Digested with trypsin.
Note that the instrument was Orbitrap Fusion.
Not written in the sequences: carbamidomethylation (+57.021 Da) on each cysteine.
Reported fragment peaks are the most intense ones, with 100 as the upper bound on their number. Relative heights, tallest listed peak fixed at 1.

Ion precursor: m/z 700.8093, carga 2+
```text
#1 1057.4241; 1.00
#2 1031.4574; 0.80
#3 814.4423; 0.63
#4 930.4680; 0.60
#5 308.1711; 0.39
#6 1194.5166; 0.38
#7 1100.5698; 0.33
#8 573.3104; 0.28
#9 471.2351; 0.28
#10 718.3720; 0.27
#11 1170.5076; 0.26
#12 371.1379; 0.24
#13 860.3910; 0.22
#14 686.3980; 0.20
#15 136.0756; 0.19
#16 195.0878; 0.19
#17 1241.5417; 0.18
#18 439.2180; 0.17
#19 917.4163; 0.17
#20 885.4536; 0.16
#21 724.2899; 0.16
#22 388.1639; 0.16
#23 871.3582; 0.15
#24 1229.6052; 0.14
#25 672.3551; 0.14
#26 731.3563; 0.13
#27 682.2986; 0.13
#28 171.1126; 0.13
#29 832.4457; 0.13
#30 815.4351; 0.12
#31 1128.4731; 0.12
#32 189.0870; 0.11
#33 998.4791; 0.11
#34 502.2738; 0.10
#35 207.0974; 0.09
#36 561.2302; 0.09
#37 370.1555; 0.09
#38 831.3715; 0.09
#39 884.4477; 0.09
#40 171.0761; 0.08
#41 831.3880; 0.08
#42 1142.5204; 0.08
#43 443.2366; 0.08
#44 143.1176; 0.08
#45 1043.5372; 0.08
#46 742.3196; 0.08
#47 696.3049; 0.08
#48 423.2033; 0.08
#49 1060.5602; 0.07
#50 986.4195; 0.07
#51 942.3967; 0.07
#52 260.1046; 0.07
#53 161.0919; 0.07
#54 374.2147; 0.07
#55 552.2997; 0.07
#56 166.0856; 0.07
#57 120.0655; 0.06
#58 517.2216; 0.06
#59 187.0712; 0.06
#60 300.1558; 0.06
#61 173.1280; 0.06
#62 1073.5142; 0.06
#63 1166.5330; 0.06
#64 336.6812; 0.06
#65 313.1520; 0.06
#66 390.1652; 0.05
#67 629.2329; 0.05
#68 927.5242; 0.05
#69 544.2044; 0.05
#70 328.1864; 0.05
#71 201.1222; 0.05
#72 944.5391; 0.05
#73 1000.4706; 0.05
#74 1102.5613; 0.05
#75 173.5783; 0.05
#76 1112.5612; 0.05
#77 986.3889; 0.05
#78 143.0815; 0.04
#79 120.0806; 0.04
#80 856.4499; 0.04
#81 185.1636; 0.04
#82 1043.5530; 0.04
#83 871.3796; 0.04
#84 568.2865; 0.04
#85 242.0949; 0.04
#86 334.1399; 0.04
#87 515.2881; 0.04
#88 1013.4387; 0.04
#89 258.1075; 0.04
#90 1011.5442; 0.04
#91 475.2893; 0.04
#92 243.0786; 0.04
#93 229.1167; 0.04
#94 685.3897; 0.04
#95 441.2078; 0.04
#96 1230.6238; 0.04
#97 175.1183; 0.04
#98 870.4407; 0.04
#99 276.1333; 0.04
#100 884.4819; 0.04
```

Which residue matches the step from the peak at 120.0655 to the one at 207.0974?
Observed 87.0319, residue mass 87.0320, matched to serine (S).

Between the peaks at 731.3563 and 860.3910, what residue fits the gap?
Observed 129.0347, residue mass 129.0426, matched to glutamate (E).

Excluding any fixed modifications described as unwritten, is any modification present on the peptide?
No modification to report.

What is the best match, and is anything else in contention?
GHLYPYEGNYST
Est. probability: 99%
Could also be: none close

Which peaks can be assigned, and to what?
ion	m/z
y1	120.0655
imm Y	136.0756
y2-H2O	189.0870
b2	195.0878
y2	207.0974
b3	308.1711
internal PYE	390.1652
a4	443.2366
b4	471.2351
internal PYEGN	561.2302
b5	568.2865
internal PYEGNY	724.2899
b6	731.3563
b7	860.3910
b8	917.4163
b9-H2O	1013.4387
b9	1031.4574
a10	1166.5330
b10	1194.5166